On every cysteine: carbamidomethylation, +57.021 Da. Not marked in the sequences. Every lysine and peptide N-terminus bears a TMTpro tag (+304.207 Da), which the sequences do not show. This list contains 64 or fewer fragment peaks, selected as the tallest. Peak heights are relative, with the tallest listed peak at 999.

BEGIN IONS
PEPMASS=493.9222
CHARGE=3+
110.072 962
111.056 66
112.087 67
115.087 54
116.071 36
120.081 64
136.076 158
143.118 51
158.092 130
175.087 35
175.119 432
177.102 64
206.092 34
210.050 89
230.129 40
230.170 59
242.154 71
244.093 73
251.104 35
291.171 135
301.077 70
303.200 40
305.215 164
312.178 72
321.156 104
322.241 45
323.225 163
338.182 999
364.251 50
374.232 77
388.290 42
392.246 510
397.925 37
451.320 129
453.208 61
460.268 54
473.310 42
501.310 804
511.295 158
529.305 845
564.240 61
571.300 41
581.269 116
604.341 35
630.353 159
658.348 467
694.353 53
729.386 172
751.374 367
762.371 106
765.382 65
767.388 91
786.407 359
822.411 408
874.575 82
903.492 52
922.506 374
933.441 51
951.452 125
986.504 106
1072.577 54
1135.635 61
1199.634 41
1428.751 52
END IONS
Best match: SHEAGLQDYR (confident, 99%)
Elemental formula: C57[13C]7H99N17[15N]2O21
Theoretical neutral mass: 1478.7438 Da
Error: +0.6 ppm
Backbone bonds with an ion: 9 of 9
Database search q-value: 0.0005
Source protein: Golgin subfamily B member 1 isoform X1 (GOLGB1, A0A9F5IZS5)
Protein positions: 2210-2219
Protein's organism: Python bivittatus
Residues the ladder does not order: none
Marked peaks:
m/z 175.119: y1+
m/z 338.182: y2+
m/z 453.208: y3+
m/z 581.269: y4+
m/z 694.353: y5+
m/z 751.374: y6+
m/z 822.411: y7+
m/z 951.452: y8+
m/z 392.246: b1+
m/z 529.305: b2+
m/z 658.348: b3+
m/z 729.386: b4+
m/z 786.407: b5+
m/z 158.092: y1-NH3+
m/z 321.156: y2-NH3+
m/z 564.240: y4-NH3+
m/z 933.441: y8-H2O+
m/z 511.295: b2-H2O+
m/z 364.251: a1+
m/z 501.310: a2+
m/z 630.353: a3+
m/z 242.154: LQ internal
m/z 244.093: QD internal
m/z 110.072: imm. H
m/z 112.087: imm. R-NH3
m/z 136.076: imm. Y
m/z 305.215: tag ion

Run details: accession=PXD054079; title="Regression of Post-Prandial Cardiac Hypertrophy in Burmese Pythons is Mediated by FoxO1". The specimen is from Python bivittatus. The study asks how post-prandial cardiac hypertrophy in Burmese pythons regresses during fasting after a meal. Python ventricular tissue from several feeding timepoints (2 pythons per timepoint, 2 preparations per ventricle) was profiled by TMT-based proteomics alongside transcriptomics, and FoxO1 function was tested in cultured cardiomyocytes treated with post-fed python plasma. Sample details: material: heart ventricle tissue; mixed: pooled feeding timepoints (TMT multiplex). Protein digestion was performed with trypsin. Source instrument: Q Exactive HF-X. Fragment peaks have been charge-reduced to 1+ wherever their charge could be determined.